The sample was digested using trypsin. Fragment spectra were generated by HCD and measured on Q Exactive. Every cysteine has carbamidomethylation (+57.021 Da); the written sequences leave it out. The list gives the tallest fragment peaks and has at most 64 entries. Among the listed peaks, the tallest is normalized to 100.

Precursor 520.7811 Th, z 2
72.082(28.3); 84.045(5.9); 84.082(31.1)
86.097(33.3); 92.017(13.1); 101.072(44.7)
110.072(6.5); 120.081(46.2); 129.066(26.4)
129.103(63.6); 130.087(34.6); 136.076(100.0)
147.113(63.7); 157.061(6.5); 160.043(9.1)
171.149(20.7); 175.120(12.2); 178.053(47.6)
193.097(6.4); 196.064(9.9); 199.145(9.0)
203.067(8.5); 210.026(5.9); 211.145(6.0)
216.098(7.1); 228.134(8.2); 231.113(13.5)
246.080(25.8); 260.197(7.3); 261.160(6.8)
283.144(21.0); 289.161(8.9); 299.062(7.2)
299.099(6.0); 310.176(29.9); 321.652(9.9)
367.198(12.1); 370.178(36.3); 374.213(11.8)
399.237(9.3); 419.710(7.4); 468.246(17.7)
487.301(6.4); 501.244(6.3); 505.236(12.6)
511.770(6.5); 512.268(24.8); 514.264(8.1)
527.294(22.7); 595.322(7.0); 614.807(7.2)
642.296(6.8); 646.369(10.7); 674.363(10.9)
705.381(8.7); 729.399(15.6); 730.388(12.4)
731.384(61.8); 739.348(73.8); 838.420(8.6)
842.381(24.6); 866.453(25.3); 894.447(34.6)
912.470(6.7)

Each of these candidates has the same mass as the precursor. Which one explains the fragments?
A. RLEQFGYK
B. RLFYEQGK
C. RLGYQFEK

A, sequence RLEQFGYK.

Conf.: 99%
Peak annotations:
- 84.045: imm. E-H2O
- 84.082: imm. K-NH3
- 86.097: imm. L/I
- 101.072: imm. Q
- 120.081: imm. F
- 129.103: y1-H2O
- 130.087: y1-NH3
- 136.076: imm. Y
- 147.113: y1
- 310.176: y2
- 367.198: y3
- 399.237: b3
- 511.770: p-H2O^2
- 512.268: p-NH3^2
- 514.264: y4
- 527.294: b4
- 646.369: a5
- 674.363: b5
- 731.384: b6
- 866.453: a7
- 894.447: b7